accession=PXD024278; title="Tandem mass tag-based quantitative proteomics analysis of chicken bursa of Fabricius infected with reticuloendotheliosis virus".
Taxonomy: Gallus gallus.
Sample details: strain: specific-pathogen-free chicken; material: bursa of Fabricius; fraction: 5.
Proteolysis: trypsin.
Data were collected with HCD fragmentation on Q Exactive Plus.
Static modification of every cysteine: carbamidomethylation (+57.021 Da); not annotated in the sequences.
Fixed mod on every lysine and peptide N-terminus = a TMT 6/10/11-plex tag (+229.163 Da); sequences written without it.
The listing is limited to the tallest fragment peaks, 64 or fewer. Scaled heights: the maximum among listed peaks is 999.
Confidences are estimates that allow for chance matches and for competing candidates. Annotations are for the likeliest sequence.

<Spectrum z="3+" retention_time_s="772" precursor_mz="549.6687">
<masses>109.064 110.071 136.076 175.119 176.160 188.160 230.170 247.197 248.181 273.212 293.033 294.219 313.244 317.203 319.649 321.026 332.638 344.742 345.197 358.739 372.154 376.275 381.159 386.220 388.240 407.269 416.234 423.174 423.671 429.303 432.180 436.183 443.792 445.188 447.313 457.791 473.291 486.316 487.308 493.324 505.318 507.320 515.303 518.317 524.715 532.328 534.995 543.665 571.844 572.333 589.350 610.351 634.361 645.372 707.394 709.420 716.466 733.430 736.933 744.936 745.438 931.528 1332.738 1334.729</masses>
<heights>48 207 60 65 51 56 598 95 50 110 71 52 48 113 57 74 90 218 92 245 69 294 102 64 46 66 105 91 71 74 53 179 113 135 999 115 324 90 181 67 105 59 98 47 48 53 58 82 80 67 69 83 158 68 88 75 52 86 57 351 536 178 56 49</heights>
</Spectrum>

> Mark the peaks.
230.170 (intact tag), 376.275 (y1), 358.739 (b2(2+)), 487.308 (y2-H2O), 931.528 (y6), 634.361 (y3), 457.791 (b4(2+)), 505.318 (y2), 733.430 (y4), 543.665 (precursor-H2O(3+)), 571.844 (b6(2+)), 407.269 (b3(2+)), 507.320 (b5(2+)), 294.219 (b1(2+)), 716.466 (b2)

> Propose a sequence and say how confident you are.
KEPTVEEK
Confidence in the match: very strong, 99%

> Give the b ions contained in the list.
b1, b2, b3, b4, b5 and b6.

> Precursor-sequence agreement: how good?
The calculated value is m/z 549.6693, and the resulting error is -1.0 ppm.